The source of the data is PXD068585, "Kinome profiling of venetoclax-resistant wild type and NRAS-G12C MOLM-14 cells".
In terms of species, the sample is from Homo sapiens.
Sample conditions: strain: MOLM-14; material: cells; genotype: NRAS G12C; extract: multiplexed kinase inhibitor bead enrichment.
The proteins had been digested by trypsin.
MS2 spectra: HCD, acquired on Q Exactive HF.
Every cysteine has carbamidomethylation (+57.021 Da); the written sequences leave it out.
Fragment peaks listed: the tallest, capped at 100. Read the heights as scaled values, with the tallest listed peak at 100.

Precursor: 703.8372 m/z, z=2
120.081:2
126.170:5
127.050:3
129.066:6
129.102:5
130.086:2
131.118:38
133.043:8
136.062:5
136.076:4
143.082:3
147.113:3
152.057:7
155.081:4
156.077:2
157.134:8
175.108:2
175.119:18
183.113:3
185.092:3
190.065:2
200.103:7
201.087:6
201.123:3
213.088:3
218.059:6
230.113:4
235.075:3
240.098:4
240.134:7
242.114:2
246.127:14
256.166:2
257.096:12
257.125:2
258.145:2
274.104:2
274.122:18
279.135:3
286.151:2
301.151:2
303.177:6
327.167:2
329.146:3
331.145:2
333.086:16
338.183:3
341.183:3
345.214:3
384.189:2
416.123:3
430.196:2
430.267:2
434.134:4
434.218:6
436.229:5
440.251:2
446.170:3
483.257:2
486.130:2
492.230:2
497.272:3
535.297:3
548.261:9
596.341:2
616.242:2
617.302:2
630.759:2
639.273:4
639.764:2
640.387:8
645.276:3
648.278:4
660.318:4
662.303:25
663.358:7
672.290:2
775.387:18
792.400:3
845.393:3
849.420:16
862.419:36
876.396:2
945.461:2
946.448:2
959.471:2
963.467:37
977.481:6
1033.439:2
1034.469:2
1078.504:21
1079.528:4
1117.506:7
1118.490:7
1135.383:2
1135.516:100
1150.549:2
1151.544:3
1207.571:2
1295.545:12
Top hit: GAAETQGEGAVGGFR
ID confidence: good
Chemical formula: C58H91N19O22 | Mass error: +0.9 ppm | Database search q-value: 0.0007 | Protein match: Protein spinster homolog 3 (SPNS3, Q6ZMD2) | Position in protein: 230-244 | Organism: Homo sapiens | Observed mass: 1405.660 Da | Stretches of unproven order: G1-A2, G9-A10, G12-F14
Fragment assignments:
- imm F, 120.081
- b2, 129.066
- y1, 175.119
- b3, 200.103
- a4, 301.151
- b4, 329.146
- b5, 430.196
- y4, 436.229
- y5, 535.297
- y7, 663.358
- y8, 792.400
- y9, 849.420
- y10-18, 959.471
- y10, 977.481
- y12, 1207.571
Likely also present: LCGDTSLNNMQR/2 at m/z 704.82, with b2 274.122, y2 303.177, b3 331.145, y3 434.218, b4 446.170, y4 548.261, y5 662.303, y6 775.387, y7 862.419, y8 963.467, y10 1135.516, y11 1295.545